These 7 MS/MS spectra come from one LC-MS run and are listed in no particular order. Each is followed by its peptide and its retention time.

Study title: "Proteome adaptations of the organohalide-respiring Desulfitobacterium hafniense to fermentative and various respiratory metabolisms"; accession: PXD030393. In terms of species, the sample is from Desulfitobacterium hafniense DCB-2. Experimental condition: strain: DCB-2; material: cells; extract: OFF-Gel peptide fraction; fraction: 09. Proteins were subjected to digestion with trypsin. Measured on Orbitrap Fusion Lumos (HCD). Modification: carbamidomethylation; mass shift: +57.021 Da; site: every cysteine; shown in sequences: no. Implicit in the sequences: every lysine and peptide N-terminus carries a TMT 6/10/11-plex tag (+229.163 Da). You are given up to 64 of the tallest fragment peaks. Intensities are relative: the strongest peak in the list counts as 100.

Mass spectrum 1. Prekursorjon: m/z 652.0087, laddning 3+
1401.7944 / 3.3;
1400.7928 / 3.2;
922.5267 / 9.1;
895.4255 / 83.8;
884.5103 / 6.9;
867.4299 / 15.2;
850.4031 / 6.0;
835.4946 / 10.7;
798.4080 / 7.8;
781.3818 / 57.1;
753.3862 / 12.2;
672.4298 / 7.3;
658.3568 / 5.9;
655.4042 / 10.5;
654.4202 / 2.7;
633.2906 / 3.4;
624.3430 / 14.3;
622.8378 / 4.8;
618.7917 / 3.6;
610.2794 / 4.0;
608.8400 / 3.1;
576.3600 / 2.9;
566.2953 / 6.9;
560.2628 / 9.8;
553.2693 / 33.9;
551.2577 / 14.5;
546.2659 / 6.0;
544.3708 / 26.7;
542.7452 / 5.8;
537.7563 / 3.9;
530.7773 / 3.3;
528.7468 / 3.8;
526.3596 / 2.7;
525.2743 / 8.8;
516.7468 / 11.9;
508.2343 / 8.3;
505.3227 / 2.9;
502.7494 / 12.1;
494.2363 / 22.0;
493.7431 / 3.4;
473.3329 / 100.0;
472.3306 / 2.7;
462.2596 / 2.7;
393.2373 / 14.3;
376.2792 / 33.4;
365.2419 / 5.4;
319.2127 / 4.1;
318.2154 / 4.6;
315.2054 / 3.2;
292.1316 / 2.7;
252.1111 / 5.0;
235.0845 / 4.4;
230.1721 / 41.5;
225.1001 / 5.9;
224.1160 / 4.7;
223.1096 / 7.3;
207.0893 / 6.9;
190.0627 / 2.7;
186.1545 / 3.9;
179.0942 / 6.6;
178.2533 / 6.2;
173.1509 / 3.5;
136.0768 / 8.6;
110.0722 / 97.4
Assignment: YCVENHSYQAPK
Probability correct: 0.99
Fragment matches:
1401.7944 / 3.3 (unknown);
1400.7928 / 3.2 (unknown);
922.5267 / 9.1 (y6);
895.4255 / 83.8 (b5);
884.5103 / 6.9 (unknown);
867.4299 / 15.2 (a5);
850.4031 / 6.0 (unknown);
835.4946 / 10.7 (y5);
798.4080 / 7.8 (unknown);
781.3818 / 57.1 (b4);
753.3862 / 12.2 (a4);
672.4298 / 7.3 (y4);
658.3568 / 5.9 (unknown);
655.4042 / 10.5 (y4-NH3);
654.4202 / 2.7 (y4-H2O);
633.2906 / 3.4 (unknown);
624.3430 / 14.3 (a3);
622.8378 / 4.8 (unknown);
618.7917 / 3.6 (unknown);
610.2794 / 4.0 (unknown);
608.8400 / 3.1 (unknown);
576.3600 / 2.9 (unknown);
566.2953 / 6.9 (unknown);
560.2628 / 9.8 (b7 2+);
553.2693 / 33.9 (b2);
551.2577 / 14.5 (b7-H2O 2+);
546.2659 / 6.0 (unknown);
544.3708 / 26.7 (y3);
542.7452 / 5.8 (unknown);
537.7563 / 3.9 (unknown);
530.7773 / 3.3 (unknown);
528.7468 / 3.8 (unknown);
526.3596 / 2.7 (y3-H2O);
525.2743 / 8.8 (a2);
516.7468 / 11.9 (b6 2+);
508.2343 / 8.3 (b6-NH3 2+);
505.3227 / 2.9 (unknown);
502.7494 / 12.1 (unknown);
494.2363 / 22.0 (unknown);
493.7431 / 3.4 (unknown);
473.3329 / 100.0 (y2);
472.3306 / 2.7 (unknown);
462.2596 / 2.7 (unknown);
393.2373 / 14.3 (b1);
376.2792 / 33.4 (y1);
365.2419 / 5.4 (a1);
319.2127 / 4.1 (unknown);
318.2154 / 4.6 (unknown);
315.2054 / 3.2 (unknown);
292.1316 / 2.7 (int(YQ));
252.1111 / 5.0 (int(NH));
235.0845 / 4.4 (unknown);
230.1721 / 41.5 (intact tag);
225.1001 / 5.9 (int(HS));
224.1160 / 4.7 (int(NH-CO));
223.1096 / 7.3 (unknown);
207.0893 / 6.9 (int(HS-H2O));
190.0627 / 2.7 (unknown);
186.1545 / 3.9 (unknown);
179.0942 / 6.6 (unknown);
178.2533 / 6.2 (unknown);
173.1509 / 3.5 (unknown);
136.0768 / 8.6 (immonium Y);
110.0722 / 97.4 (immonium H)
Recorded at 62.4 min

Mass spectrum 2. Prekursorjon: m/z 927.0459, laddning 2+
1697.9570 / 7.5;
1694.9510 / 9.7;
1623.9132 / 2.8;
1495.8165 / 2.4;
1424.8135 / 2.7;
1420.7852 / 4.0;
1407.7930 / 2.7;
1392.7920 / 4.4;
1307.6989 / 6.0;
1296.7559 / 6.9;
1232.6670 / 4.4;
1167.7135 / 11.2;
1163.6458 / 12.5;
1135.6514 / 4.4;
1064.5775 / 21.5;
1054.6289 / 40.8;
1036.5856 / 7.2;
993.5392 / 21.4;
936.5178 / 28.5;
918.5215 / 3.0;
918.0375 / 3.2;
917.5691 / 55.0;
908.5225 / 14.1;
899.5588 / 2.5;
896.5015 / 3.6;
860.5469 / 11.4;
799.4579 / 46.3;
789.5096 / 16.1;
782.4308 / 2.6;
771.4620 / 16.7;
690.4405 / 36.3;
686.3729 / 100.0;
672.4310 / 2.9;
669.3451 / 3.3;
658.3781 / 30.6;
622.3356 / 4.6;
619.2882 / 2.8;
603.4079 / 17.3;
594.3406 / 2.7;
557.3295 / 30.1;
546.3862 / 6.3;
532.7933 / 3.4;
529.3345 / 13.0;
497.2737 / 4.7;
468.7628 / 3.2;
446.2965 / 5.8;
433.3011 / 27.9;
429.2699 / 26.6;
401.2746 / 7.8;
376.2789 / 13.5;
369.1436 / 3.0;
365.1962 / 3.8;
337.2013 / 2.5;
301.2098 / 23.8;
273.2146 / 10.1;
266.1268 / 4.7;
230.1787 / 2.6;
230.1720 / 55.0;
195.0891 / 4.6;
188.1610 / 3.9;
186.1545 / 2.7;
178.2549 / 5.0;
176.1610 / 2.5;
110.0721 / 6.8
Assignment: AQQEIHGAVSGLGK
Probability correct: 0.99
Fragment matches:
1697.9570 / 7.5 (unknown);
1694.9510 / 9.7 (unknown);
1623.9132 / 2.8 (unknown);
1495.8165 / 2.4 (unknown);
1424.8135 / 2.7 (y12);
1420.7852 / 4.0 (b12);
1407.7930 / 2.7 (y12-NH3);
1392.7920 / 4.4 (a12);
1307.6989 / 6.0 (b11);
1296.7559 / 6.9 (y11);
1232.6670 / 4.4 (b10-H2O);
1167.7135 / 11.2 (y10);
1163.6458 / 12.5 (b9);
1135.6514 / 4.4 (a9);
1064.5775 / 21.5 (b8);
1054.6289 / 40.8 (y9);
1036.5856 / 7.2 (a8);
993.5392 / 21.4 (b7);
936.5178 / 28.5 (b6);
918.5215 / 3.0 (parent-NH3 2+);
918.0375 / 3.2 (parent-H2O 2+);
917.5691 / 55.0 (y8);
908.5225 / 14.1 (a6);
899.5588 / 2.5 (y8-H2O);
896.5015 / 3.6 (unknown);
860.5469 / 11.4 (y7);
799.4579 / 46.3 (b5);
789.5096 / 16.1 (y6);
782.4308 / 2.6 (b5-NH3);
771.4620 / 16.7 (a5);
690.4405 / 36.3 (y5);
686.3729 / 100.0 (b4);
672.4310 / 2.9 (y5-H2O);
669.3451 / 3.3 (b4-NH3);
658.3781 / 30.6 (a4);
622.3356 / 4.6 (unknown);
619.2882 / 2.8 (unknown);
603.4079 / 17.3 (y4);
594.3406 / 2.7 (unknown);
557.3295 / 30.1 (b3);
546.3862 / 6.3 (y3);
532.7933 / 3.4 (b8 2+);
529.3345 / 13.0 (a3);
497.2737 / 4.7 (b7 2+);
468.7628 / 3.2 (unknown);
446.2965 / 5.8 (unknown);
433.3011 / 27.9 (y2);
429.2699 / 26.6 (b2);
401.2746 / 7.8 (a2);
376.2789 / 13.5 (y1);
369.1436 / 3.0 (unknown);
365.1962 / 3.8 (int(HGAV));
337.2013 / 2.5 (unknown);
301.2098 / 23.8 (b1);
273.2146 / 10.1 (a1);
266.1268 / 4.7 (int(HGA));
230.1787 / 2.6 (unknown);
230.1720 / 55.0 (intact tag);
195.0891 / 4.6 (int(HG));
188.1610 / 3.9 (unknown);
186.1545 / 2.7 (unknown);
178.2549 / 5.0 (unknown);
176.1610 / 2.5 (unknown);
110.0721 / 6.8 (immonium H)
Recorded at 70.9 min

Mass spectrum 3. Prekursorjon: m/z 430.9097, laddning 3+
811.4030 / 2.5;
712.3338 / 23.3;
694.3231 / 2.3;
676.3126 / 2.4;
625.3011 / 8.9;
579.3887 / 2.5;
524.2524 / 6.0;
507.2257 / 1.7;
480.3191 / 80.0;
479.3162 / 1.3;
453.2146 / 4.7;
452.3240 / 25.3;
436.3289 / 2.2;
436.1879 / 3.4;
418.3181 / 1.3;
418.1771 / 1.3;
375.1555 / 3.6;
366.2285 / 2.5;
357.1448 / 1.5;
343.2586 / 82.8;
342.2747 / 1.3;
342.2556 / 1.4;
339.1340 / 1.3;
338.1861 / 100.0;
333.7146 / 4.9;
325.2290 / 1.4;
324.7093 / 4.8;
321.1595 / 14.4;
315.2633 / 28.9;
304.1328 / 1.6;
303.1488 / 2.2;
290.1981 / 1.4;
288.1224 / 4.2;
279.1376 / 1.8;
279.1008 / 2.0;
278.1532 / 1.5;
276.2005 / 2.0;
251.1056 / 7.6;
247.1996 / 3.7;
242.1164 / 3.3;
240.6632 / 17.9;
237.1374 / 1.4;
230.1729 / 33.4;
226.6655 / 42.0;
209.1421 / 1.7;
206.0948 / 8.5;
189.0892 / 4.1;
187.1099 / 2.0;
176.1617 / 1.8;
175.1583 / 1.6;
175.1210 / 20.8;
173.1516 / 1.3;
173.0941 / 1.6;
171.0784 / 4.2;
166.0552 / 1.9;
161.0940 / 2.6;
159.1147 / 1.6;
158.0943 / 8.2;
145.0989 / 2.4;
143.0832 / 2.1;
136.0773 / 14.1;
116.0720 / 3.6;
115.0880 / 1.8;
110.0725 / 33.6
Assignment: LHVSTADYR
Probability correct: 0.99
Fragment matches:
811.4030 / 2.5 (y7);
712.3338 / 23.3 (y6);
694.3231 / 2.3 (y6-H2O);
676.3126 / 2.4 (unknown);
625.3011 / 8.9 (y5);
579.3887 / 2.5 (b3);
524.2524 / 6.0 (y4);
507.2257 / 1.7 (y4-NH3);
480.3191 / 80.0 (b2);
479.3162 / 1.3 (unknown);
453.2146 / 4.7 (y3);
452.3240 / 25.3 (a2);
436.3289 / 2.2 (unknown);
436.1879 / 3.4 (y3-NH3);
418.3181 / 1.3 (unknown);
418.1771 / 1.3 (unknown);
375.1555 / 3.6 (int(STAD));
366.2285 / 2.5 (unknown);
357.1448 / 1.5 (unknown);
343.2586 / 82.8 (b1);
342.2747 / 1.3 (unknown);
342.2556 / 1.4 (unknown);
339.1340 / 1.3 (unknown);
338.1861 / 100.0 (y2);
333.7146 / 4.9 (b4 2+);
325.2290 / 1.4 (unknown);
324.7093 / 4.8 (b4-H2O 2+);
321.1595 / 14.4 (y2-NH3);
315.2633 / 28.9 (a1);
304.1328 / 1.6 (unknown);
303.1488 / 2.2 (unknown);
290.1981 / 1.4 (b3 2+);
288.1224 / 4.2 (int(TAD));
279.1376 / 1.8 (unknown);
279.1008 / 2.0 (int(DY));
278.1532 / 1.5 (unknown);
276.2005 / 2.0 (unknown);
251.1056 / 7.6 (int(DY-CO));
247.1996 / 3.7 (unknown);
242.1164 / 3.3 (unknown);
240.6632 / 17.9 (b2 2+);
237.1374 / 1.4 (int(HV));
230.1729 / 33.4 (intact tag);
226.6655 / 42.0 (unknown);
209.1421 / 1.7 (int(HV-CO));
206.0948 / 8.5 (unknown);
189.0892 / 4.1 (int(ST));
187.1099 / 2.0 (int(VS));
176.1617 / 1.8 (unknown);
175.1583 / 1.6 (unknown);
175.1210 / 20.8 (y1);
173.1516 / 1.3 (unknown);
173.0941 / 1.6 (int(TA));
171.0784 / 4.2 (int(ST-H2O));
166.0552 / 1.9 (unknown);
161.0940 / 2.6 (int(ST-CO));
159.1147 / 1.6 (int(VS-CO));
158.0943 / 8.2 (y1-NH3);
145.0989 / 2.4 (int(TA-CO));
143.0832 / 2.1 (unknown);
136.0773 / 14.1 (immonium Y);
116.0720 / 3.6 (unknown);
115.0880 / 1.8 (unknown);
110.0725 / 33.6 (immonium H)
Recorded at 60.4 min

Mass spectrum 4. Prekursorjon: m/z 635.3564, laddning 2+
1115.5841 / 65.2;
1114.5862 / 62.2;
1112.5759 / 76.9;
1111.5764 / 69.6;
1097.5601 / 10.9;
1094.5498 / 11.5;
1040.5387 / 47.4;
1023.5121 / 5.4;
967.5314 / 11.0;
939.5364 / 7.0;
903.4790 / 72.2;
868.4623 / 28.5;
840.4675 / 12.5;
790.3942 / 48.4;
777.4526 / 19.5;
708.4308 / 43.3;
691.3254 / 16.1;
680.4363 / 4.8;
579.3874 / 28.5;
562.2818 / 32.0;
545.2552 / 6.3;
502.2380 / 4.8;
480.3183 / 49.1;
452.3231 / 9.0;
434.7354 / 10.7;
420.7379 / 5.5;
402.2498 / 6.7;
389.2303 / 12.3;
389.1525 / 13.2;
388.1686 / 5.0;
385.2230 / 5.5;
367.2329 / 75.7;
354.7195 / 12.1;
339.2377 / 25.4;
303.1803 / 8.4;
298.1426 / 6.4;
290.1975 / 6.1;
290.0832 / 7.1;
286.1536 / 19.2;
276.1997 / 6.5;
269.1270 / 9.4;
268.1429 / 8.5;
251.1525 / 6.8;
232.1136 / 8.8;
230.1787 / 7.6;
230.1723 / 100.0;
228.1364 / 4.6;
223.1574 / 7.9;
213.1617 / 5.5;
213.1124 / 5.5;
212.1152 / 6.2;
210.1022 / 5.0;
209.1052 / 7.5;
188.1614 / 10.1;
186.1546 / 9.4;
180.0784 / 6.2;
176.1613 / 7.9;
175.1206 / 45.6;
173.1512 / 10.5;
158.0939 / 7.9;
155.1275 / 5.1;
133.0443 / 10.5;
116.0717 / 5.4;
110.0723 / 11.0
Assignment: HIVECVQR
Probability correct: 0.99
Fragment matches:
1115.5841 / 65.2 (unknown);
1114.5862 / 62.2 (unknown);
1112.5759 / 76.9 (unknown);
1111.5764 / 69.6 (unknown);
1097.5601 / 10.9 (unknown);
1094.5498 / 11.5 (unknown);
1040.5387 / 47.4 (unknown);
1023.5121 / 5.4 (unknown);
967.5314 / 11.0 (b6);
939.5364 / 7.0 (a6);
903.4790 / 72.2 (y7);
868.4623 / 28.5 (b5);
840.4675 / 12.5 (a5);
790.3942 / 48.4 (y6);
777.4526 / 19.5 (unknown);
708.4308 / 43.3 (b4);
691.3254 / 16.1 (y5);
680.4363 / 4.8 (a4);
579.3874 / 28.5 (b3);
562.2818 / 32.0 (y4);
545.2552 / 6.3 (y4-NH3);
502.2380 / 4.8 (int(IVEC));
480.3183 / 49.1 (b2);
452.3231 / 9.0 (a2);
434.7354 / 10.7 (b5 2+);
420.7379 / 5.5 (unknown);
402.2498 / 6.7 (y3);
389.2303 / 12.3 (unknown);
389.1525 / 13.2 (int(VEC));
388.1686 / 5.0 (int(CVQ));
385.2230 / 5.5 (y3-NH3);
367.2329 / 75.7 (b1);
354.7195 / 12.1 (b4 2+);
339.2377 / 25.4 (a1);
303.1803 / 8.4 (y2);
298.1426 / 6.4 (unknown);
290.1975 / 6.1 (unknown);
290.0832 / 7.1 (int(EC));
286.1536 / 19.2 (y2-NH3);
276.1997 / 6.5 (unknown);
269.1270 / 9.4 (unknown);
268.1429 / 8.5 (unknown);
251.1525 / 6.8 (unknown);
232.1136 / 8.8 (unknown);
230.1787 / 7.6 (unknown);
230.1723 / 100.0 (intact tag);
228.1364 / 4.6 (int(VQ));
223.1574 / 7.9 (unknown);
213.1617 / 5.5 (int(IV));
213.1124 / 5.5 (unknown);
212.1152 / 6.2 (unknown);
210.1022 / 5.0 (unknown);
209.1052 / 7.5 (unknown);
188.1614 / 10.1 (unknown);
186.1546 / 9.4 (unknown);
180.0784 / 6.2 (unknown);
176.1613 / 7.9 (unknown);
175.1206 / 45.6 (y1);
173.1512 / 10.5 (unknown);
158.0939 / 7.9 (y1-NH3);
155.1275 / 5.1 (unknown);
133.0443 / 10.5 (immonium C(cam));
116.0717 / 5.4 (unknown);
110.0723 / 11.0 (immonium H)
Recorded at 52.0 min

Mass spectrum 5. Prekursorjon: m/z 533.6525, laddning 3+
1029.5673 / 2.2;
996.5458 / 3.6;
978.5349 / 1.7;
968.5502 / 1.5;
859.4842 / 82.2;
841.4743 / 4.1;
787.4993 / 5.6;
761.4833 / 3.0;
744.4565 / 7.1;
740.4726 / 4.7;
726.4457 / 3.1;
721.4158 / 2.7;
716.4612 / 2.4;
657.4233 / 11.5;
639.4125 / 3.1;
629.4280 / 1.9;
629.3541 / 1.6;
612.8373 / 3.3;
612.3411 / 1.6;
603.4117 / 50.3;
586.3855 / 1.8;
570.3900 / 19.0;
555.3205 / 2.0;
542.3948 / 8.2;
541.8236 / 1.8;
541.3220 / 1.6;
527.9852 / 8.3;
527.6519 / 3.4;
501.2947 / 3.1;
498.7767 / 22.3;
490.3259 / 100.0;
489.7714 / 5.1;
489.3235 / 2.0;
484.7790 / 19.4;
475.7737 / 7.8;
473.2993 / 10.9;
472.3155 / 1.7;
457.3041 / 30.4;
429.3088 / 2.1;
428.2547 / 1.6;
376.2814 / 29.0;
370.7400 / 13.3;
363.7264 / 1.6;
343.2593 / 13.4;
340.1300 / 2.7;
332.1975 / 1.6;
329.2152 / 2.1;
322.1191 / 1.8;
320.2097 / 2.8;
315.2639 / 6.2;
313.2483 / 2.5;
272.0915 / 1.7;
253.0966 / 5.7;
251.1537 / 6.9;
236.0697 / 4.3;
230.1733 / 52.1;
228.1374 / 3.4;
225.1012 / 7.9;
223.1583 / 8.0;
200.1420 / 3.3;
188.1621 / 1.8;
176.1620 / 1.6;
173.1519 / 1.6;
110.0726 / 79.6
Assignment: LNLSSDHLNK
Probability correct: 0.99
Fragment matches:
1029.5673 / 2.2 (y7);
996.5458 / 3.6 (b7);
978.5349 / 1.7 (b7-H2O);
968.5502 / 1.5 (a7);
859.4842 / 82.2 (b6);
841.4743 / 4.1 (b6-H2O);
787.4993 / 5.6 (unknown);
761.4833 / 3.0 (unknown);
744.4565 / 7.1 (b5);
740.4726 / 4.7 (y4);
726.4457 / 3.1 (b5-H2O);
721.4158 / 2.7 (unknown);
716.4612 / 2.4 (a5);
657.4233 / 11.5 (b4);
639.4125 / 3.1 (b4-H2O);
629.4280 / 1.9 (a4);
629.3541 / 1.6 (unknown);
612.8373 / 3.3 (unknown);
612.3411 / 1.6 (b9 2+);
603.4117 / 50.3 (y3);
586.3855 / 1.8 (y3-NH3);
570.3900 / 19.0 (b3);
555.3205 / 2.0 (b8 2+);
542.3948 / 8.2 (a3);
541.8236 / 1.8 (unknown);
541.3220 / 1.6 (unknown);
527.9852 / 8.3 (unknown);
527.6519 / 3.4 (parent-H2O 3+);
501.2947 / 3.1 (unknown);
498.7767 / 22.3 (b7 2+);
490.3259 / 100.0 (y2);
489.7714 / 5.1 (b7-H2O 2+);
489.3235 / 2.0 (unknown);
484.7790 / 19.4 (unknown);
475.7737 / 7.8 (unknown);
473.2993 / 10.9 (y2-NH3);
472.3155 / 1.7 (y2-H2O);
457.3041 / 30.4 (b2);
429.3088 / 2.1 (a2);
428.2547 / 1.6 (y5 2+);
376.2814 / 29.0 (y1);
370.7400 / 13.3 (y4 2+);
363.7264 / 1.6 (unknown);
343.2593 / 13.4 (b1);
340.1300 / 2.7 (int(SDH));
332.1975 / 1.6 (unknown);
329.2152 / 2.1 (unknown);
322.1191 / 1.8 (int(SDH-H2O));
320.2097 / 2.8 (unknown);
315.2639 / 6.2 (a1);
313.2483 / 2.5 (unknown);
272.0915 / 1.7 (unknown);
253.0966 / 5.7 (int(DH));
251.1537 / 6.9 (int(HL));
236.0697 / 4.3 (unknown);
230.1733 / 52.1 (intact tag);
228.1374 / 3.4 (int(NL));
225.1012 / 7.9 (int(DH-CO));
223.1583 / 8.0 (int(HL-CO));
200.1420 / 3.3 (int(NL-CO));
188.1621 / 1.8 (unknown);
176.1620 / 1.6 (unknown);
173.1519 / 1.6 (unknown);
110.0726 / 79.6 (immonium H)
Recorded at 74.1 min

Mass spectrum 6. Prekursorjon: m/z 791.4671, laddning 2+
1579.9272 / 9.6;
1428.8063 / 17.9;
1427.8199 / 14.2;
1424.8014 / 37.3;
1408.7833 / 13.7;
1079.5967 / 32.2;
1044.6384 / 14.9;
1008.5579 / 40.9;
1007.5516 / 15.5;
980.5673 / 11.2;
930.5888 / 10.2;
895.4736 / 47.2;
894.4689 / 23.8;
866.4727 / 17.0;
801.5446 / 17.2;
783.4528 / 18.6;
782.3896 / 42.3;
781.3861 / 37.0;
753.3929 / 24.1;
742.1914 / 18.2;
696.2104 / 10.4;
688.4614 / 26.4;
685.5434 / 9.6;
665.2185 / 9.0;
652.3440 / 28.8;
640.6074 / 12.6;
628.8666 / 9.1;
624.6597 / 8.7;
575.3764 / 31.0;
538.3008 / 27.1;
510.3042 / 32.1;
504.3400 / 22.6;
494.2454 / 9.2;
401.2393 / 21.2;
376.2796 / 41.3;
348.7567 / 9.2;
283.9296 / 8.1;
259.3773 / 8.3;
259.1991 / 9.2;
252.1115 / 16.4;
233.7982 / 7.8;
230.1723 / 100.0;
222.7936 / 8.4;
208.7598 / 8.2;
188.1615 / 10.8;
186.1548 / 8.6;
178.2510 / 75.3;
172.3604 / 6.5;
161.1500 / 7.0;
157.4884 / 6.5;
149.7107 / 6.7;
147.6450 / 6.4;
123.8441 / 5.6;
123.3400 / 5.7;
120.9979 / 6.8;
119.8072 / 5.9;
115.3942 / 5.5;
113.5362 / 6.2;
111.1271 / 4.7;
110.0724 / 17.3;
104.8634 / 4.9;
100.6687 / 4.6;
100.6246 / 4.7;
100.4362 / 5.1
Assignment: GNHNELLAQK
Probability correct: 0.99
Fragment matches:
1579.9272 / 9.6 (unknown);
1428.8063 / 17.9 (unknown);
1427.8199 / 14.2 (unknown);
1424.8014 / 37.3 (unknown);
1408.7833 / 13.7 (unknown);
1079.5967 / 32.2 (unknown);
1044.6384 / 14.9 (y7);
1008.5579 / 40.9 (unknown);
1007.5516 / 15.5 (b7);
980.5673 / 11.2 (unknown);
930.5888 / 10.2 (y6);
895.4736 / 47.2 (unknown);
894.4689 / 23.8 (b6);
866.4727 / 17.0 (a6);
801.5446 / 17.2 (y5);
783.4528 / 18.6 (unknown);
782.3896 / 42.3 (unknown);
781.3861 / 37.0 (b5);
753.3929 / 24.1 (a5);
742.1914 / 18.2 (unknown);
696.2104 / 10.4 (unknown);
688.4614 / 26.4 (y4);
685.5434 / 9.6 (unknown);
665.2185 / 9.0 (unknown);
652.3440 / 28.8 (b4);
640.6074 / 12.6 (unknown);
628.8666 / 9.1 (unknown);
624.6597 / 8.7 (unknown);
575.3764 / 31.0 (y3);
538.3008 / 27.1 (b3);
510.3042 / 32.1 (a3);
504.3400 / 22.6 (y2);
494.2454 / 9.2 (unknown);
401.2393 / 21.2 (b2);
376.2796 / 41.3 (y1);
348.7567 / 9.2 (unknown);
283.9296 / 8.1 (unknown);
259.3773 / 8.3 (unknown);
259.1991 / 9.2 (a1);
252.1115 / 16.4 (unknown);
233.7982 / 7.8 (unknown);
230.1723 / 100.0 (intact tag);
222.7936 / 8.4 (unknown);
208.7598 / 8.2 (unknown);
188.1615 / 10.8 (unknown);
186.1548 / 8.6 (unknown);
178.2510 / 75.3 (unknown);
172.3604 / 6.5 (unknown);
161.1500 / 7.0 (unknown);
157.4884 / 6.5 (unknown);
149.7107 / 6.7 (unknown);
147.6450 / 6.4 (unknown);
123.8441 / 5.6 (unknown);
123.3400 / 5.7 (unknown);
120.9979 / 6.8 (unknown);
119.8072 / 5.9 (unknown);
115.3942 / 5.5 (unknown);
113.5362 / 6.2 (unknown);
111.1271 / 4.7 (unknown);
110.0724 / 17.3 (immonium H);
104.8634 / 4.9 (unknown);
100.6687 / 4.6 (unknown);
100.6246 / 4.7 (unknown);
100.4362 / 5.1 (unknown)
Recorded at 60.8 min

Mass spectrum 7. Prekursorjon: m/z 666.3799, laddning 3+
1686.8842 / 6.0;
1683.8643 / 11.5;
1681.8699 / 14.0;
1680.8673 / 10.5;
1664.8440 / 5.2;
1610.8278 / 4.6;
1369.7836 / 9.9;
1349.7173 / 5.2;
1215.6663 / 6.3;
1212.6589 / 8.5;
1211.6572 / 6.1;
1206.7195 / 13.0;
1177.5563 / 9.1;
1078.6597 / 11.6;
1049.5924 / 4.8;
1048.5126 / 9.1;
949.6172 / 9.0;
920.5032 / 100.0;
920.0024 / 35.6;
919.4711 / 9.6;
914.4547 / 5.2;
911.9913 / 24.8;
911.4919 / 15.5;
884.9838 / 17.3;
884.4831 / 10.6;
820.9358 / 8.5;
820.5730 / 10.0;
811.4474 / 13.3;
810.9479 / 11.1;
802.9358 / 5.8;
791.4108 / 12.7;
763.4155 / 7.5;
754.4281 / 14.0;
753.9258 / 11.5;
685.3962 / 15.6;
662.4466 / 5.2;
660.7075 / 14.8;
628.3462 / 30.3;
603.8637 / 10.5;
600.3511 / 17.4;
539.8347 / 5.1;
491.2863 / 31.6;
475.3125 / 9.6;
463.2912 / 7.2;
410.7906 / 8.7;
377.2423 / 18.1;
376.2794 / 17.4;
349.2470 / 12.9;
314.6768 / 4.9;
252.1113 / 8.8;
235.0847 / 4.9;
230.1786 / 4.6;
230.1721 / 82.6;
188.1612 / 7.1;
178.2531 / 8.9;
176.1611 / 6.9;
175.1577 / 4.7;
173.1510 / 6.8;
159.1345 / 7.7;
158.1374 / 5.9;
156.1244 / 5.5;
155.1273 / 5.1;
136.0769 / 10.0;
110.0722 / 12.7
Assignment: FNHYQEESKK
Probability correct: 0.99
Fragment matches:
1686.8842 / 6.0 (unknown);
1683.8643 / 11.5 (unknown);
1681.8699 / 14.0 (unknown);
1680.8673 / 10.5 (unknown);
1664.8440 / 5.2 (unknown);
1610.8278 / 4.6 (unknown);
1369.7836 / 9.9 (y7);
1349.7173 / 5.2 (unknown);
1215.6663 / 6.3 (unknown);
1212.6589 / 8.5 (unknown);
1211.6572 / 6.1 (unknown);
1206.7195 / 13.0 (y6);
1177.5563 / 9.1 (b7);
1078.6597 / 11.6 (y5);
1049.5924 / 4.8 (unknown);
1048.5126 / 9.1 (b6);
949.6172 / 9.0 (y4);
920.5032 / 100.0 (unknown);
920.0024 / 35.6 (unknown);
919.4711 / 9.6 (b5);
914.4547 / 5.2 (unknown);
911.9913 / 24.8 (unknown);
911.4919 / 15.5 (unknown);
884.9838 / 17.3 (unknown);
884.4831 / 10.6 (unknown);
820.9358 / 8.5 (unknown);
820.5730 / 10.0 (y3);
811.4474 / 13.3 (y9 2+ isotope);
810.9479 / 11.1 (y9 2+);
802.9358 / 5.8 (unknown);
791.4108 / 12.7 (b4);
763.4155 / 7.5 (a4);
754.4281 / 14.0 (y8 2+ isotope);
753.9258 / 11.5 (y8 2+);
685.3962 / 15.6 (y7 2+);
662.4466 / 5.2 (unknown);
660.7075 / 14.8 (parent-NH3 3+);
628.3462 / 30.3 (b3);
603.8637 / 10.5 (y6 2+);
600.3511 / 17.4 (a3);
539.8347 / 5.1 (y5 2+);
491.2863 / 31.6 (b2);
475.3125 / 9.6 (y4 2+);
463.2912 / 7.2 (a2);
410.7906 / 8.7 (y3 2+);
377.2423 / 18.1 (b1);
376.2794 / 17.4 (y1);
349.2470 / 12.9 (a1);
314.6768 / 4.9 (b3 2+);
252.1113 / 8.8 (int(NH));
235.0847 / 4.9 (unknown);
230.1786 / 4.6 (unknown);
230.1721 / 82.6 (intact tag);
188.1612 / 7.1 (unknown);
178.2531 / 8.9 (unknown);
176.1611 / 6.9 (unknown);
175.1577 / 4.7 (unknown);
173.1510 / 6.8 (unknown);
159.1345 / 7.7 (unknown);
158.1374 / 5.9 (unknown);
156.1244 / 5.5 (unknown);
155.1273 / 5.1 (unknown);
136.0769 / 10.0 (immonium Y);
110.0722 / 12.7 (immonium H)
Recorded at 57.5 min